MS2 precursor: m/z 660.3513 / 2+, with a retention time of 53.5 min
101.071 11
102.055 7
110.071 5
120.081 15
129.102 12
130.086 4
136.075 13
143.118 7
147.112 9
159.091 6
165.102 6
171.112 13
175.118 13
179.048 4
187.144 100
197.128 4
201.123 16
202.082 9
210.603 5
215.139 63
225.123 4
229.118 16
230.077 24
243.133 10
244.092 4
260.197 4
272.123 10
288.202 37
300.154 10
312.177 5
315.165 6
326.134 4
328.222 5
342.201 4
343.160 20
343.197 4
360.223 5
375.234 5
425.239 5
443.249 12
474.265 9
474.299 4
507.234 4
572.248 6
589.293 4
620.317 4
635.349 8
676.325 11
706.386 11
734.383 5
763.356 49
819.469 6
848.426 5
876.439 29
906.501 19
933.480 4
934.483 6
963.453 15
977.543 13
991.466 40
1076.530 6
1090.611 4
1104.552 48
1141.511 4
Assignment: NDLASLAFQNVK
Match probability: 0.99
Could also be: none in contention
Chemical formula: C58H94N16O19
Bond coverage: 8 of 11
Protein: Uncharacterized protein LOC116296722 (LOC116296722, A0A6P8HZ03)
Annotated peaks:
ion	m/z
b2	230.077
b3	343.160
y8	906.501
imm. F	120.081
y9	977.543
y1-H2O	129.102
imm. Q	101.071
y6	706.386
y1	147.112
a2	202.082
y5	635.349
y7	819.469
a3	315.165
y3	360.223
y1-NH3	130.086
b3-NH3	326.134
y3-NH3	343.197

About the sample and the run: Sample source (organism): Actinia fragacea. SDT lysis with sonication (tissues homogenised), FASP with trypsin digestion, C18 desalting; nano-LC-MS/MS on PepMap C18 column, Q Exactive HF, positive mode, data-dependent top-15 acquisition. Sample conditions: extract: SDT buffer protein extract, trypsin digest. The peptides result from digestion with trypsin. Tandem mass spectra were obtained on Q Exactive HF.